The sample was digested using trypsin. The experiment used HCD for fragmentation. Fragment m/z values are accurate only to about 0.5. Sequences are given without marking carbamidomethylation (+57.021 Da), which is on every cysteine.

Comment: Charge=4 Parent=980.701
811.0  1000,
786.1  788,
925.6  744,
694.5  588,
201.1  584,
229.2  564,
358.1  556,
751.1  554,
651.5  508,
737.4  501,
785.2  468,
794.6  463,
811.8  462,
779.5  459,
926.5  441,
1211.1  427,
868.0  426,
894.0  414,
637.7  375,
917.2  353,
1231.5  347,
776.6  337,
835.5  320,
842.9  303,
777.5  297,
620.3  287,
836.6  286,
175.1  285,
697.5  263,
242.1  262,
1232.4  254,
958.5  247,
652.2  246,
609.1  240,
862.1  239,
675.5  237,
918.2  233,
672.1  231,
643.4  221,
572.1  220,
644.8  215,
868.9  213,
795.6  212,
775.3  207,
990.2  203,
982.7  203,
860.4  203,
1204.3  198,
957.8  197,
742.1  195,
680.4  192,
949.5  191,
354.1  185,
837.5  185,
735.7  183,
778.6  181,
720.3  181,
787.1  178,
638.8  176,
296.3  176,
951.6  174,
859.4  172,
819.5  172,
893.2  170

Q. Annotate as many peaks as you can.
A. 175.1 is y1 | 720.3 is y5 | 835.5 is y6 | 651.5 is y10++ | 737.4 is y12++ | 811.0 is y13++ | 925.6 is y15++ | 990.2 is y16++ | 1231.5 is y31+++ | 229.2 is b2 | 358.1 is b3 | 572.1 is b5 | 859.4 is b7 | 609.1 is b10++ | 637.7 is b11++ | 694.5 is b12++ | 751.1 is b13++ | 794.6 is b14++ | 201.1 is a2

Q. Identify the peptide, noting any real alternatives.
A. VEEITMREEVGNISILQENDFGDFGM[Oxidation]DDREIM[Oxidation]R (confidence 99%)

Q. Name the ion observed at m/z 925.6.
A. m/z 925.6 is identified as y15++, representing the last 15 residues (NDFGDFGMDDREIMR), charge 2+.

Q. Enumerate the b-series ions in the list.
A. b2, b3, b5, b7, b10, b11, b12, b13 and b14.

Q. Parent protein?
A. Double-strand-break repair protein rad21 homolog (Rad21, Q61550), residues 140 to 172.

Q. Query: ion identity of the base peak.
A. Assignment for m/z 811.0: y13++, i.e. the last 13 residues (FGDFGMDDREIMR), charge 2+.